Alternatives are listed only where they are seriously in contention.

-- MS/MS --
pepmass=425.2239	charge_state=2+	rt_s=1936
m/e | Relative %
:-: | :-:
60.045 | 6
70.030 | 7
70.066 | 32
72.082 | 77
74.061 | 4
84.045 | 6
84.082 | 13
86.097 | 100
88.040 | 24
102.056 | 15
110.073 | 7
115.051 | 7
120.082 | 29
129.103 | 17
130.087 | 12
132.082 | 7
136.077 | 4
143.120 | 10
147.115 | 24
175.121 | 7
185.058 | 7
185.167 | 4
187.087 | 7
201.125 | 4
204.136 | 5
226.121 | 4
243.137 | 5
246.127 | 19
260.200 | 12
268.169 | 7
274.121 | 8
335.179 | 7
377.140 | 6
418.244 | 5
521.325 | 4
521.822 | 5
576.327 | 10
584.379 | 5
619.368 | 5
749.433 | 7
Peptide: SWLQMGK, very likely, 90%
Formula: C38H60N10O10S
Explained intensity: 42%
From protein: Dolichyl-phosphate beta-glucosyltransferase (ALG5, Q9Y673)
Residues: 295-301
Organism: Homo sapiens
Measured neutral mass: 848.433 Da
Specificity: one end was not made by the enzyme
Peak annotations: y1 = 147.12 | y2 = 204.14 | y3 = 335.18 | y5 = 576.33 | b2 = 274.12 | y1-H2O = 129.10 | y1-NH3 = 130.09 | a1 = 60.05 | a2 = 246.13 | imm(Q-NH3) = 84.05 | imm(K-NH3) = 84.08 | imm(L/I) = 86.10

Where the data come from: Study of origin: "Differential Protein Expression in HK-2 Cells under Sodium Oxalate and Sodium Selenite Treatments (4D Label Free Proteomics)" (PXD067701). The sample was prepared from Homo sapiens. Sample conditions: strain: HK-2; material: cells. Peptides were produced with trypsin as the protease. Instrument and fragmentation method: Q Exactive, HCD.